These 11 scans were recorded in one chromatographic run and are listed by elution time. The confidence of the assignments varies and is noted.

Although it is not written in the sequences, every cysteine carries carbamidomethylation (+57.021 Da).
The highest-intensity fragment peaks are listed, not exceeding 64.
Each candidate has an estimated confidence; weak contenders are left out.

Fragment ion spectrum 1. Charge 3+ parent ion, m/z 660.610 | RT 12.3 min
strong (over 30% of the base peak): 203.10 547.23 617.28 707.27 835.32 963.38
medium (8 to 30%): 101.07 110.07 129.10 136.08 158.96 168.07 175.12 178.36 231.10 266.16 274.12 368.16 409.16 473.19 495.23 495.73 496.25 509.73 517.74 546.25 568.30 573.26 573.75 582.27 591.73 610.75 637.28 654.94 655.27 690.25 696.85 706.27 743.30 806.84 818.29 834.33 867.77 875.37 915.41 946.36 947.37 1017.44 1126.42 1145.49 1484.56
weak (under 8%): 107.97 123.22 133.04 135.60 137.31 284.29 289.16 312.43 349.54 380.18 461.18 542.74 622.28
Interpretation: TEHKPCTYQQCPCN[+0.9840]R
Probability correct: 75%
Interpreted peaks:
y4 547.23
y6 835.32
y5 707.27
a2 203.10
y7 963.38
immonium H 110.07
immonium Y 136.08
y7-NH3 946.36
b10 2+ 637.28
p-NH3 3+ M+1 655.27
y6-NH3 818.29
b9 2+ M+1 573.75
b3 368.16
internal-HK 266.16
y13 2+ 875.37
y4 2+ 274.12
y11 1484.56
b2 231.10
y12 2+ 806.84
b8 1017.44
b9 2+ 573.26
p-NH3 3+ 654.94
y1 175.12
b4 496.25
immonium Q 101.07
immonium C(cam) 133.04

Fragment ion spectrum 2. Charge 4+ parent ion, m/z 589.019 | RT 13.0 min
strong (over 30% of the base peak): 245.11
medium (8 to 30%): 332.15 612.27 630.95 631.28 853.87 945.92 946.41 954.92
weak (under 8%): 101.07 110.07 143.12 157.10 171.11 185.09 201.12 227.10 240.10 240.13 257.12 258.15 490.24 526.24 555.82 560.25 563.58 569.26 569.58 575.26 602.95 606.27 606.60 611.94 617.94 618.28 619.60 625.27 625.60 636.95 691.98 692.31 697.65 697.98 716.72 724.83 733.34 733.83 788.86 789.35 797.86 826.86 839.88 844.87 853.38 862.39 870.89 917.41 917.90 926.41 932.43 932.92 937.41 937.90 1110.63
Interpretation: QQLHGQEQGHHGQEEQGLSPE
Probability correct: 90%
PTMs: none
Interpreted peaks:
y2 245.11
b17-NH3 2+ 946.41
b17 2+ 954.92
b15-NH3 2+ 853.87
y3 332.15
b17-H2O 2+ 945.92
b15 2+ 862.39
b16-NH3 2+ 917.90
b14-NH3 2+ 789.35
b17 3+ 636.95
b15-H2O 2+ 853.38
b15 3+ 575.26
internal-GLS 258.15
b16 3+ M+1 618.28
a1 101.07
b13-NH3 2+ 724.83
internal-SP 185.09
b16-H2O 2+ 917.41
b16 2+ 926.41
y2-H2O 227.10
b8-NH3 932.43
internal-LS 201.12
b2 257.12
b13 2+ 733.34
b2-NH3 240.10
b4-NH3 490.24
b14-H2O 2+ 788.86
b14 2+ 797.86
internal-GL-CO 143.12
internal-SP-CO 157.10
immonium H 110.07
b16 3+ 617.94
internal-GLS-H2O 240.13
internal-GL 171.11

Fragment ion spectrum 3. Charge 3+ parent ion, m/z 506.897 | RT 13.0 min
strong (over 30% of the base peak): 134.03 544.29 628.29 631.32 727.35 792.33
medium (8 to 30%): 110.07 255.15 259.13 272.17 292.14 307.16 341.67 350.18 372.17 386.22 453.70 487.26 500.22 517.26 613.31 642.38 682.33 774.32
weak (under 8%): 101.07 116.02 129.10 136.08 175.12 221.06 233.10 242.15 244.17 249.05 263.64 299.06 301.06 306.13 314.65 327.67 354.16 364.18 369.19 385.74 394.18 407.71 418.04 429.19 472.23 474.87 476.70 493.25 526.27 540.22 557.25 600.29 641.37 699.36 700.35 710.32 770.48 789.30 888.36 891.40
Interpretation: AYHGAQVCSGTNPR at M+1
Probability correct: 90%
PTMs: only the fixed ones
Interpreted peaks:
y6 631.32
b6 628.29
y5 544.29
b7 727.35
y2 272.17
y4 487.26
b5 500.22
y3 386.22
y2-NH3 255.15
b3 372.17
y6-H2O 613.31
y7-NH3 774.32
immonium H 110.07
y6-H2O 2+ 307.16
internal-HGAQ 394.18
a7 699.36
y1 175.12
y5-H2O 526.27
b4 429.19
b7-NH3 710.32
a6 600.29
immonium Q 101.07
b6 2+ 314.65
b6-NH3 2+ 306.13
b3-H2O 354.16
y3-NH3 369.19
immonium Y 136.08
a5 472.23
b7 2+ 364.18
y5-H2O 2+ 263.64

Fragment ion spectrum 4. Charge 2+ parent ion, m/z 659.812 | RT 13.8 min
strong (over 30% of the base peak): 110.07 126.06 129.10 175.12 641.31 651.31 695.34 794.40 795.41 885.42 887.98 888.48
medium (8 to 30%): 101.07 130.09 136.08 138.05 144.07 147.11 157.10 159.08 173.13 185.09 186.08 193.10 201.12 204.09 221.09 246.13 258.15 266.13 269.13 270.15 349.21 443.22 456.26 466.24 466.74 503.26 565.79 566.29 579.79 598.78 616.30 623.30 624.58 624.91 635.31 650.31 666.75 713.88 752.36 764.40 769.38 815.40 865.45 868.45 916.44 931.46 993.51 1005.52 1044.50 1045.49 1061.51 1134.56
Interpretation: CLQTTEEPPSR at M+1
Probability correct: 65%
Interpreted peaks:
y1 175.12
p-H2O 2+ 650.31
y4 456.26
y9 1044.50
a2 246.13
y8 916.44
y7 815.40
immonium Q 101.07

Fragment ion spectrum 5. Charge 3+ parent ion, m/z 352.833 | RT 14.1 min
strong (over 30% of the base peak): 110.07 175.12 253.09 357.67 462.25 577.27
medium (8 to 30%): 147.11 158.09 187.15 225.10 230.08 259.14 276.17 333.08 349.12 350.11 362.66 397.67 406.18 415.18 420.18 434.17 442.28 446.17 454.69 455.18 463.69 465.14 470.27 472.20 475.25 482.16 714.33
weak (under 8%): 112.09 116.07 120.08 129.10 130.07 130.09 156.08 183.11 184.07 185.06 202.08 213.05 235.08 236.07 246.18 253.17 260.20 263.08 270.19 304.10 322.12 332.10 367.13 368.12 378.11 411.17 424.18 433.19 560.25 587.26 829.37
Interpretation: INDHDWTR
Probability correct: 99%
PTMs: none
Interpreted peaks:
y4 577.27
y3 462.25
immonium H 110.07
y5 2+ 357.67
y1 175.12
internal-DH 253.09
y5 714.33
y2 276.17
y7-NH3 2+ 463.69
y6 2+ 415.18
y7 2+ 472.20
internal-ND 230.08
y2-NH3 259.14
y6-H2O 2+ 406.18
y1-NH3 158.09
internal-NDHD 482.16
internal-DH-CO 225.10
internal-DHD 368.12
internal-ND-CO 202.08
immonium R-NH3 112.09
y6 829.37

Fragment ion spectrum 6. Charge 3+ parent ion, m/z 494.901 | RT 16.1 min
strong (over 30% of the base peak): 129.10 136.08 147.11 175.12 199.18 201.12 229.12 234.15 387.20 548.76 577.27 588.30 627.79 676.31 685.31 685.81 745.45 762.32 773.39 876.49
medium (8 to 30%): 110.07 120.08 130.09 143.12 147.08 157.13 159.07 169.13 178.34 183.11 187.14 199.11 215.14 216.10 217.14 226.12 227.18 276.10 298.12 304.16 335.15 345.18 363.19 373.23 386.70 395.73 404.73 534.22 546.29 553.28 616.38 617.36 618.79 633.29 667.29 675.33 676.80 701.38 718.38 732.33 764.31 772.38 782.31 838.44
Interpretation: no confident match

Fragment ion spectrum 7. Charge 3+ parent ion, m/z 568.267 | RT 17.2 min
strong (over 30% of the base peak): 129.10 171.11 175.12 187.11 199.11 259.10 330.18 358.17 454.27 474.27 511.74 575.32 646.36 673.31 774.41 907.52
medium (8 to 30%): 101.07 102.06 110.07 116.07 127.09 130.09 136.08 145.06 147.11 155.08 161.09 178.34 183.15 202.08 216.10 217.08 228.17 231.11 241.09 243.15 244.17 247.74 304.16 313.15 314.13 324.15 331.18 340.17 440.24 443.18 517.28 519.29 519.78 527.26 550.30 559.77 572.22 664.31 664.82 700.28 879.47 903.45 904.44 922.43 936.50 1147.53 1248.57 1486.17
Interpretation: SGGGVPTDEEQATGLER
Probability correct: 99%
PTMs: none
Interpreted peaks:
y6 646.36
a5 330.18
y5 575.32
b4 259.10
b5 358.17
y12 2+ 673.31
y4 474.27
y7 774.41
y1 175.12
y10 1147.53
internal-PTDEE 572.22
internal-PTDE 443.18
y8 903.45
y2 304.16
y12-H2O 2+ 664.31
immonium Q 101.07
b5-H2O 340.17
b2 145.06
internal-PTD 314.13
b4-H2O 241.09
y11 1248.57
a4 231.11
b3 202.08
immonium E 102.06

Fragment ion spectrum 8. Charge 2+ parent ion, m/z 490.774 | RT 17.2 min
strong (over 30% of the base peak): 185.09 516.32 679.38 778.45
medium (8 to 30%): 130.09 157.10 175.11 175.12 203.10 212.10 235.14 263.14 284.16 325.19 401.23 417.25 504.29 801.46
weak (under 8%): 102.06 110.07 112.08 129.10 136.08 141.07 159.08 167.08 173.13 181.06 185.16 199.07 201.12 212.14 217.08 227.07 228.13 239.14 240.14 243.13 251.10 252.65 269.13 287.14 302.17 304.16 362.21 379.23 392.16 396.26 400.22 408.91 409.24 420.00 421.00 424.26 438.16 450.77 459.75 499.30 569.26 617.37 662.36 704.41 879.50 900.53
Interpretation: TTVGVAYAAK
Probability correct: 55%
Interpreted peaks:
y7 679.38
y8 778.45
b2-H2O 185.09
b2 203.10
a2 175.11
b3-H2O 284.16
y1-NH3 130.09
internal-VG 157.10
immonium Y 136.08
y9 879.50
internal-GVA 228.13
y2-NH3 201.12
b3 302.17
y1-H2O 129.10
y7-NH3 662.36

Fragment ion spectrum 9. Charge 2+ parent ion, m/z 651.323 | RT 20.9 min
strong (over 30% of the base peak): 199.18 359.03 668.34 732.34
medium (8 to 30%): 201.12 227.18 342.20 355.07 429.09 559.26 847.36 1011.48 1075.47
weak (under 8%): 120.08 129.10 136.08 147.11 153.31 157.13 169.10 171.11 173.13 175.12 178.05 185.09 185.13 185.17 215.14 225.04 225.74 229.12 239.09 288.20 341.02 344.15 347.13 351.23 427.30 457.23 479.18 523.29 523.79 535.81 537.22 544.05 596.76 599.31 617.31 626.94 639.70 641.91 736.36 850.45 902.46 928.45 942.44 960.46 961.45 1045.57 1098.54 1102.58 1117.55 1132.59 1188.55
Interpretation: LLDLDPRPTM[+15.9949]D
Probability correct: 95%
PTMs: oxidation on M10
Interpreted peaks:
y6 732.34
a2 199.18
y6-CH4SO 668.34
b3 342.20
y9 1075.47
b2 227.18
internal-LD-CO 201.12
y9-CH4SO 1011.48
y7 847.36
internal-LD 229.12
internal-DLD 344.15
internal-LDLD 457.23
y8 960.46
y10 1188.55
y4 479.18
y8-H2O 942.44

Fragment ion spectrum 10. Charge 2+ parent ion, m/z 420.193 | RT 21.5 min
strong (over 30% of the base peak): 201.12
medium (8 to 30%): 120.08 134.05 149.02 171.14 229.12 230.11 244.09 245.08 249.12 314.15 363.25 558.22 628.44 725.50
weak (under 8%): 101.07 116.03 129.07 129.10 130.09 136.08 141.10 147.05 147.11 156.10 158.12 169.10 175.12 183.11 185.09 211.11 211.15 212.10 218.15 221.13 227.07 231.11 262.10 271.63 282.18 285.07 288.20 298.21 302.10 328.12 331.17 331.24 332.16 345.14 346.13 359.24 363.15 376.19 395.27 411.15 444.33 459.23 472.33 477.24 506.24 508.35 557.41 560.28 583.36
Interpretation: DIFTTQD
Probability correct: 95%
PTMs: none
Interpreted peaks:
a2 201.12
immonium F 120.08
y1 134.05
b2 229.12
y2-NH3 245.08
y2-H2O 244.09
internal-TQ 230.11
internal-FT 249.12
internal-FT-H2O 231.11
b3 376.19
immonium Q 101.07
y3-NH3 346.13
internal-FT-CO 221.13
y3 363.15
y2 262.10
b4-H2O 459.23
b2-H2O 211.11
y1-H2O 116.03
b5-H2O 560.28
internal-TQ-H2O 212.10
b4 477.24
y3-H2O 345.14

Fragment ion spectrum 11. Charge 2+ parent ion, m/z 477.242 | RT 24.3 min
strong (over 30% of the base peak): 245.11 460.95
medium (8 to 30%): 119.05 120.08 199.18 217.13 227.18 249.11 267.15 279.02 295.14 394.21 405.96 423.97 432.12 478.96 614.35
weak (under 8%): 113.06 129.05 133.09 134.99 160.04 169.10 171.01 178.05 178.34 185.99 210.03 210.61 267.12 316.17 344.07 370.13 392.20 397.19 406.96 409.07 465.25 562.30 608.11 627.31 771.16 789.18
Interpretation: FFVAPFPE
Probability correct: 95%
PTMs: none
Interpreted peaks:
y2 245.11
immonium F 120.08
b2 295.14
a2 267.15
b3 394.21
b5 562.30
b4 465.25
internal-APF 316.17

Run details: Species: Homo sapiens. Sample conditions: material: sperm; extract: acid-extracted protamines, gel bands of protamine 1 and 2. Enzyme used for proteolysis: trypsin. Data were collected on Orbitrap Fusion Lumos.